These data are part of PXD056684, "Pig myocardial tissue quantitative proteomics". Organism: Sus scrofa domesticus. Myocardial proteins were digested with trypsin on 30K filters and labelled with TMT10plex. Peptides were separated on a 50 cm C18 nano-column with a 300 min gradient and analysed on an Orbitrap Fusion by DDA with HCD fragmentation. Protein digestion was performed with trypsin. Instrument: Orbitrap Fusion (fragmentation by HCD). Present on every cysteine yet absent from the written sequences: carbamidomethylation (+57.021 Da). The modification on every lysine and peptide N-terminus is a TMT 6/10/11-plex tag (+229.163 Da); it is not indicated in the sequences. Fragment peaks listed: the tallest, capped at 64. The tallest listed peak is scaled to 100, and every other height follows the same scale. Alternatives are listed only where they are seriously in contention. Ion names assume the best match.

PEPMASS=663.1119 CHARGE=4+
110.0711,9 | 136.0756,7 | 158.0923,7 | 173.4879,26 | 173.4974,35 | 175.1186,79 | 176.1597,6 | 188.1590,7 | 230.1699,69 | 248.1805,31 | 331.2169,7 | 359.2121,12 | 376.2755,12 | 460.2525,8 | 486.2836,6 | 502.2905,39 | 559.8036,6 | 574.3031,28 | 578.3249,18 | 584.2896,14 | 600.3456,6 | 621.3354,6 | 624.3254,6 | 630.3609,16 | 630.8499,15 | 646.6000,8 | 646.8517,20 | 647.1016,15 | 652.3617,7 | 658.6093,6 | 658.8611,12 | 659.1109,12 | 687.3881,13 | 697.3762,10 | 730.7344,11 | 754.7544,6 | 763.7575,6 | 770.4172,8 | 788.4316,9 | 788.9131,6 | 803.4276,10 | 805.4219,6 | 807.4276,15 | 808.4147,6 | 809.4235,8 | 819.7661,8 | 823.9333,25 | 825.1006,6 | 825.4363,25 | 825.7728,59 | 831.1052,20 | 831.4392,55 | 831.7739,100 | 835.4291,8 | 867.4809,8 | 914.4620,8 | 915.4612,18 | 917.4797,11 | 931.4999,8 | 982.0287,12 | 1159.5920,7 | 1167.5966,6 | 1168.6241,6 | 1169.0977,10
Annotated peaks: y_1 = 175.1186, tag ion = 230.1699, b_18+++ = 825.7728, y_7++ = 502.2905, b_4 = 574.3031, b_12++ = 823.9333, y_12+++ = 578.3249, b_5 = 687.3881, b_1 = 359.2121, precursor-NH3++++ iso1 = 659.1109, y_14++ = 982.0287, precursor-NH3++++ = 658.8611, b_15+++ = 730.7344, b_7 = 917.4797, b_6 = 788.4316, b_6-H2O = 770.4172, y_13++ = 931.4999, y_4 = 460.2525, a_1 = 331.2169, y_1-NH3 = 158.0923, precursor-H2O++++ = 658.6093, b_16+++ = 763.7575, y_9++ = 624.3254, y_8++ = 559.8036, y_13+++ = 621.3354
Match: EGSALTEGAKEDKGEVADR
Estimated probability: 0.99
Alternatives: none
Modifications: only the fixed ones; Elemental formula: C103[13C]12H192N27[15N]3O40; Mass error: -1.5 ppm; Explained intensity: 45%; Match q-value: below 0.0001; Precursor neutral mass: 2648.418 Da